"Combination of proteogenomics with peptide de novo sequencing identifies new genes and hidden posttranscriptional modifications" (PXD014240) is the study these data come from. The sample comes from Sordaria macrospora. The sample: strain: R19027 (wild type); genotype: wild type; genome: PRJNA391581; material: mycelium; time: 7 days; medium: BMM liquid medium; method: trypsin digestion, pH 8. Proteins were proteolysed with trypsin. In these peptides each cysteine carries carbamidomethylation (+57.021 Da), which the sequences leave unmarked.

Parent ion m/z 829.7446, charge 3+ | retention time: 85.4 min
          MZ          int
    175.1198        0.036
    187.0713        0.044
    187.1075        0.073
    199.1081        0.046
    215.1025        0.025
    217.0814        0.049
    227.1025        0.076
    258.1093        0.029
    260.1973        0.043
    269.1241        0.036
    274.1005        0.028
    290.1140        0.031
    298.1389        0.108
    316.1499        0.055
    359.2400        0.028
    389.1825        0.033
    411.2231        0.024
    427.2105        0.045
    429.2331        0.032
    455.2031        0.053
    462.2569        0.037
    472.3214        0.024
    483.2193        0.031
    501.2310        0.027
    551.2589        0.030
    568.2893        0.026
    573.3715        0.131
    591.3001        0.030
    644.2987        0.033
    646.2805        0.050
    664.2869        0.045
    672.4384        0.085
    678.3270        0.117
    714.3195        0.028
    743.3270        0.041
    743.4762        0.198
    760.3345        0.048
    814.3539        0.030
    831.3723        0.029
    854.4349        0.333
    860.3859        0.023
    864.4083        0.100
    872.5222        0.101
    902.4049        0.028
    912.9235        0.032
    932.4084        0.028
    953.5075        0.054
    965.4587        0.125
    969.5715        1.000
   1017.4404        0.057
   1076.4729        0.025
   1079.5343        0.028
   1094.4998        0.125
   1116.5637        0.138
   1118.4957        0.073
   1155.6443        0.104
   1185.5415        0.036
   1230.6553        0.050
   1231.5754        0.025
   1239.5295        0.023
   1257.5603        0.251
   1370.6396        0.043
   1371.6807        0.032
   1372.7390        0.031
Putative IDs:
#1 SW[Oxidation]VWNAAADVSEGEPEAVTLAIR [medium, 75%]
#2 another sequence or form [very low, 25%]
Neutral mass: 2486.212 Da
Fragment assignments: 175.1198: y1, 187.0713: internal AD, 187.1075: internal VS, 199.1081: internal EP-CO, 215.1025: internal DV, 217.0814: internal SE, 227.1025: internal EP, 258.1093: internal AAD, 274.1005: internal SEG, 290.1140: b2, 298.1389: internal PEA, 316.1499: internal VSE, 359.2400: y3, 389.1825: b3, 472.3214: y4, 573.3715: y5, 672.4384: y6, 743.3270: b6-NH3, 743.4762: y7, 760.3345: b6, 814.3539: b7-NH3, 831.3723: b7, 872.5222: y8, 902.4049: b8, 969.5715: y9, 1017.4404: b9, 1155.6443: y11, 1185.5415: b11-H2O